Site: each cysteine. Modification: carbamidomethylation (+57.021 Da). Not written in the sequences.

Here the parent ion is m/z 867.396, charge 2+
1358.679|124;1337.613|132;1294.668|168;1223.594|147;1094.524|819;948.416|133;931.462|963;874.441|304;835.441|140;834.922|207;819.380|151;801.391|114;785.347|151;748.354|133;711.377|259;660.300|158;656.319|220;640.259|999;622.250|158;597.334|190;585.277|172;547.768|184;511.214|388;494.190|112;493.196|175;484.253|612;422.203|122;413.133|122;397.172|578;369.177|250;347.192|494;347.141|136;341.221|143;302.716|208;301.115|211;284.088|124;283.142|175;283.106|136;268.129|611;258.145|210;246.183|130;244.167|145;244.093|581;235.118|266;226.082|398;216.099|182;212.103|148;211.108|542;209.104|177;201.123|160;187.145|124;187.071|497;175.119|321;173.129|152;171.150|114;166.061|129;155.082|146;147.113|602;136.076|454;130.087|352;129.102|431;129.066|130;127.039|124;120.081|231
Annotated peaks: 147.113 [y1], 347.192 [y3], 484.253 [y4], 597.334 [y5], 711.377 [y6], 874.441 [y7], 931.462 [y8], 1094.524 [y9], 547.768 [y9^2], 1337.613 [y11], 211.108 [b2], 268.129 [b3], 397.172 [b4], 511.214 [b5], 640.259 [b6], 129.102 [y1-H2O], 130.087 [y1-NH3], 258.145 [y2-H2O], 660.300 [y11-H2O^2], 494.190 [b5-NH3], 622.250 [b6-H2O], 369.177 [a4], 187.071 [int GE], 209.104 [int HA], 216.099 [int EN-CO], 226.082 [int EN-H2O], 244.093 [int EN], 284.088 [int N[Ammonia-loss]GE], 301.115 [int GEN], 136.076 [Y immonium]
Best match: LN[Ammonia-loss]GENEYGYNLHAEK [more likely than not, 75%]

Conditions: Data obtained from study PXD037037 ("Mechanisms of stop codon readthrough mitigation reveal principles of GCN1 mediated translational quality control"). The study covers Caenorhabditis elegans and Homo sapiens. Digested with trypsin. Data were collected with HCD fragmentation on Q Exactive HF.